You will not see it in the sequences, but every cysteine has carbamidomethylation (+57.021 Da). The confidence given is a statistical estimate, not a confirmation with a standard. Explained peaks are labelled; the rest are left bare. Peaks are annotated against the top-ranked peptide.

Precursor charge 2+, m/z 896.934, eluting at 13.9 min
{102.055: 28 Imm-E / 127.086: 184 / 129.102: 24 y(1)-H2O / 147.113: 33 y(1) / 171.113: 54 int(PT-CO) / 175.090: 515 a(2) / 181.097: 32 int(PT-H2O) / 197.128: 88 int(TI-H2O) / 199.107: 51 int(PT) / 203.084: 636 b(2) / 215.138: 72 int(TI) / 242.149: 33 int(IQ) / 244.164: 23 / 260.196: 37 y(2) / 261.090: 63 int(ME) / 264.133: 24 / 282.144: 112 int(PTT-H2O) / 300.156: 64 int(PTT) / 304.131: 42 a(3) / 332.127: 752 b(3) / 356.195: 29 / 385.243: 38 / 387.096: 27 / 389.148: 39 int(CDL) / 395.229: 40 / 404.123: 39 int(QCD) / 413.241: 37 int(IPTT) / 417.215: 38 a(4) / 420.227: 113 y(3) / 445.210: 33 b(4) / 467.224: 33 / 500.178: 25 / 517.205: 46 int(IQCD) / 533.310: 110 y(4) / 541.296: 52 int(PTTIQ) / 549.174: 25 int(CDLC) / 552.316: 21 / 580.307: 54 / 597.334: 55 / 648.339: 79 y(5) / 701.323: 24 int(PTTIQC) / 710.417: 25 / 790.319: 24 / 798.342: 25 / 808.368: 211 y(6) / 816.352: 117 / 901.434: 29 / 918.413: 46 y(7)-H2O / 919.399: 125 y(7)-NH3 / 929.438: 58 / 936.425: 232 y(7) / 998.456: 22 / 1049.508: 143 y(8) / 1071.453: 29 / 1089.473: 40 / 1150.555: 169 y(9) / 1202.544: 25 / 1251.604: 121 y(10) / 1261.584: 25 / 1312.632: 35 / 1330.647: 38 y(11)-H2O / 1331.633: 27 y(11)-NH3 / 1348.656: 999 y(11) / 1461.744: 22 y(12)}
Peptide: AMEIPTTIQCDLCLK
Certainty: 99%
Runners-up: nothing close
Calculated mass: 1791.8569 Da
Matched intensity: 84%
Bond coverage: 13 of 14
Observed mass: 1791.853 Da

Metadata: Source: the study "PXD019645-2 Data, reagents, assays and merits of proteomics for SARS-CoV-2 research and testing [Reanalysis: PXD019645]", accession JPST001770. The protease here was trypsin. Which instrument? Orbitrap Fusion Lumos.